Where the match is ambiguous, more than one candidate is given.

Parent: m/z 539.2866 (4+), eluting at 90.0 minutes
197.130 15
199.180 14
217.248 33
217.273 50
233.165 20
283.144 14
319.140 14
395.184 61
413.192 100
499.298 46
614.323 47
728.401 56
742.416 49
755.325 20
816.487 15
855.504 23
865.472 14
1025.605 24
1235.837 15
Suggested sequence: HFQPMNINFGIIKDLGGPR (prob. 90%)
Mods: none
Chemical formula: C98H152N28O25S
Error: -1.4 ppm
Intensity explained: 61%
Bond coverage: 7 of 18
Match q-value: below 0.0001
Protein match: Methylenetetrahydrofolate--tRNA-(uracil-5-)-methyltransferase TrmFO (trmFO, P05428)
Position in protein: 401-419
Organism: Streptococcus mutans
Residues the ladder does not order: H1-Q3, P4-N6, I7-F9, G10-I11, L15-R19
Peaks accounted for: int NFG (319.140); b3-H2O (395.184); b3 (413.192); y5 (499.298); y6 (614.323); y7 (742.416); b6 (755.325); y8 (855.504); y10 (1025.605)

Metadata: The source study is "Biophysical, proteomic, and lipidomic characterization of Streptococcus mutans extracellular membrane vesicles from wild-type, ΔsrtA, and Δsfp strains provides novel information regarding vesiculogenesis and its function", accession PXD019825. The sample is from Streptococcus mutans serotype C. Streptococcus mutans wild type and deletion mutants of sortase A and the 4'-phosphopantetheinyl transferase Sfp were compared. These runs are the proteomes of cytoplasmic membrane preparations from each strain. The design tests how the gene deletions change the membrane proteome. Sample conditions: material: cytoplasmic membrane; medium: Terleckyj defined medium; genotype: srtA deletion. Enzymatic digestion was performed using trypsin. Which instrument? Q Exactive HF.